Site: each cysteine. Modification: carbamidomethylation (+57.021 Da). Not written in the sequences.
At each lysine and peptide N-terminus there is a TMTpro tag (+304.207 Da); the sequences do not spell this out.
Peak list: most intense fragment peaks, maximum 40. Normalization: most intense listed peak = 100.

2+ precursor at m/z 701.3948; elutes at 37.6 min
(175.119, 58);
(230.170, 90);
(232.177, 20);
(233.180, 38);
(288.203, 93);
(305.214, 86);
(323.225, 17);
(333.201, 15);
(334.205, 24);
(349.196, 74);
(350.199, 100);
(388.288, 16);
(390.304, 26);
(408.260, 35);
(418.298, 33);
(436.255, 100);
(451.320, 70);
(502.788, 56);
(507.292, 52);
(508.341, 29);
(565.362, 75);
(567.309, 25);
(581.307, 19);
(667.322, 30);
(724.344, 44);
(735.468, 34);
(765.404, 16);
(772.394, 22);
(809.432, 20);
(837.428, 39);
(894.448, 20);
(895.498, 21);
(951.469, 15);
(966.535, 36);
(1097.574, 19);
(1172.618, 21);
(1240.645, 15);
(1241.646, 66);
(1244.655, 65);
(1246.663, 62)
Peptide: MACGLGGK 99%
Modified residues: only the fixed ones | Molecular formula: C47[13C]14H106N12[15N]4O16S2 | Theoretical neutral mass: 1400.7765 Da | Error: -1.1 ppm | Share of listed intensity explained: 42% | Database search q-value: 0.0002 | Measured neutral mass: 1400.775 Da | Order taken from the database: none
Ions assigned:
(175.119, 58) unknown;
(230.170, 90) unknown;
(232.177, 20) unknown;
(233.180, 38) unknown;
(288.203, 93) unknown;
(305.214, 86) cleaved tag;
(323.225, 17) unknown;
(333.201, 15) unknown;
(334.205, 24) unknown;
(349.196, 74) unknown;
(350.199, 100) unknown;
(388.288, 16) unknown;
(390.304, 26) unknown;
(408.260, 35) a1+;
(418.298, 33) unknown;
(436.255, 100) b1+;
(451.320, 70) y1+;
(502.788, 56) unknown;
(507.292, 52) b2+;
(508.341, 29) y2+;
(565.362, 75) y3+;
(567.309, 25) unknown;
(581.307, 19) unknown;
(667.322, 30) b3+;
(724.344, 44) b4+;
(735.468, 34) y5+;
(765.404, 16) unknown;
(772.394, 22) unknown;
(809.432, 20) a5+;
(837.428, 39) b5+;
(894.448, 20) b6+;
(895.498, 21) y6+;
(951.469, 15) b7+;
(966.535, 36) y7+;
(1097.574, 19) unknown;
(1172.618, 21) unknown;
(1240.645, 15) unknown;
(1241.646, 66) unknown;
(1244.655, 65) unknown;
(1246.663, 62) unknown

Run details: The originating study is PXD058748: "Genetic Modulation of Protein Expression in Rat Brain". The sample under study is from Rattus norvegicus. Conditions of this sample: material: whole brain. Proteolysis was carried out with trypsin. Fragmentation by HCD; spectra measured on Orbitrap Fusion.